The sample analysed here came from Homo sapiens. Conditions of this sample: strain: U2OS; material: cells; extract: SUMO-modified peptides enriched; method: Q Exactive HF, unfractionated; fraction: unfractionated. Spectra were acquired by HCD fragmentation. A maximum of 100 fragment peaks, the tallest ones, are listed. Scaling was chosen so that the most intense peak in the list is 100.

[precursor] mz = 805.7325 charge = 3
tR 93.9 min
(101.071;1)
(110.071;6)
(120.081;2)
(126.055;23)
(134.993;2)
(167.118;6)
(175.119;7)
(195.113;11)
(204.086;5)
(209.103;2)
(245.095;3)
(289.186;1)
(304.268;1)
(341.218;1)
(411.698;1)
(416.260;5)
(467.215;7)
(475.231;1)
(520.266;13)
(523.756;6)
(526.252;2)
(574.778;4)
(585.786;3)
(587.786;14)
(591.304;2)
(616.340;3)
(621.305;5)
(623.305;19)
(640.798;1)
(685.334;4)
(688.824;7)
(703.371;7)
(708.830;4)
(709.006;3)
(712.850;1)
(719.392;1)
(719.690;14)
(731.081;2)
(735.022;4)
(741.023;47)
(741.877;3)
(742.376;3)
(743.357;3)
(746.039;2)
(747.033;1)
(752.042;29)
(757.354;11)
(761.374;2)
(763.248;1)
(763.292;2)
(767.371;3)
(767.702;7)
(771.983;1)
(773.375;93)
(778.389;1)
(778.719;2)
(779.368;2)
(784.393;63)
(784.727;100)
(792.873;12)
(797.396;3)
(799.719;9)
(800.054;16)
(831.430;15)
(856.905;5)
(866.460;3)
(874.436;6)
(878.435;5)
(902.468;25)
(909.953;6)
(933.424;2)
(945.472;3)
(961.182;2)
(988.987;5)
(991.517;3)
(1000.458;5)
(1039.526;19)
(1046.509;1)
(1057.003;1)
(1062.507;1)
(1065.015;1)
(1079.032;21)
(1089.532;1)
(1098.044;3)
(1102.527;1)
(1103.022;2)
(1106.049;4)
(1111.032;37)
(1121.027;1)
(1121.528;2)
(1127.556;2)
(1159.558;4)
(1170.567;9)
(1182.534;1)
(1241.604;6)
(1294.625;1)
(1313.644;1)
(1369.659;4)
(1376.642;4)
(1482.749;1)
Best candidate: PPPM[+15.9949]SAAHQLQAMHAQSAELQR, probability 90%
Modified residues: oxidation on M4 | Molecular formula: C101H163N33O32S2 | Monoisotopic mass: 2414.1583 Da | Mass error: +7.2 ppm | Cleavages seen: 19 of 21
Interpreted peaks:
m/z 101.07: Imm-Q
m/z 110.07: Imm-H
m/z 167.12: a(2)
m/z 175.12: y(1)
m/z 195.11: b(2)
m/z 209.10: int. AH
m/z 245.10: int. PM[+15.9949]
m/z 416.26: y(3)
m/z 467.22: b(9)^2+
m/z 520.27: y(9)^2+
m/z 523.76: b(10)^2+
m/z 585.79: y(10)^2+
m/z 587.79: b(11)^2+
m/z 616.34: y(5)
m/z 621.31: y(11)^2+
m/z 623.31: b(12)^2+
m/z 685.33: y(12)^2+
m/z 688.82: b(13)^2+
m/z 703.37: y(6)
m/z 741.02: y(20)^3+
m/z 741.88: y(13)^2+
m/z 742.38: y(13)^2+ 13C
m/z 757.35: b(14)^2+
m/z 773.38: y(21)^3+
m/z 784.39: prec-CH4SO^3+
m/z 784.73: prec-CH4SO^3+ 13C
m/z 792.87: b(15)^2+
m/z 797.40: y(14)-NH3^2+
m/z 799.72: prec-H2O^3+
m/z 800.05: prec-NH3^3+
m/z 831.43: y(7)
m/z 856.91: b(16)^2+
m/z 874.44: y(15)^2+
m/z 902.47: y(8)
m/z 909.95: y(16)^2+
m/z 933.42: b(9)
m/z 945.47: y(17)^2+
m/z 988.99: y(18)^2+
m/z 1000.46: b(19)^2+
m/z 1039.53: y(9)
m/z 1046.51: b(10)
m/z 1057.00: b(20)^2+
m/z 1062.51: y(19)^2+
m/z 1079.03: y(20)-CH4SO^2+
m/z 1102.53: y(20)-NH3^2+
m/z 1103.02: y(20)-NH3^2+ 13C
m/z 1111.03: y(20)^2+
m/z 1121.03: b(21)^2+
m/z 1121.53: b(21)^2+ 13C
m/z 1127.56: y(21)-CH4SO^2+
m/z 1159.56: y(21)^2+
m/z 1170.57: y(10)
m/z 1241.60: y(11)
m/z 1369.66: y(12)
m/z 1376.64: b(13)
m/z 1482.75: y(13)